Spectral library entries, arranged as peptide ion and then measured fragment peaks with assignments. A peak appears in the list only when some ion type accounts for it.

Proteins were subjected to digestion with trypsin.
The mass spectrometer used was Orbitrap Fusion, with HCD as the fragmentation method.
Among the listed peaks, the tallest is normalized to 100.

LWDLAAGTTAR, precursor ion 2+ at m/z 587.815
157.134 = 4 (internal LA-CO) / 158.092 = 3 (y1-NH3) / 159.092 = 14 (imm W) / 175.119 = 11 (y1) /
185.129 = 3 (internal LA) / 201.123 = 4 (internal DL-CO) / 229.118 = 4 (internal DL) / 246.156 = 2 (y2) /
272.176 = 31 (a2) / 300.155 = 6 (internal DLA) / 300.171 = 20 (b2) / 302.114 = 20 (internal WD) /
330.178 = 3 (y3-NH3) / 347.203 = 3 (y3) / 371.193 = 3 (internal DLAA) / 415.198 = 36 (b3) /
448.252 = 3 (y4) / 486.236 = 4 (internal WDLA) / 505.274 = 27 (y5) / 576.311 = 47 (y6) /
647.348 = 59 (y7) / 760.432 = 41 (y8) / 857.448 = 5 (y9-H2O) / 875.459 = 100 (y9) /
1061.536 = 7 (y10)
Probability correct: 0.99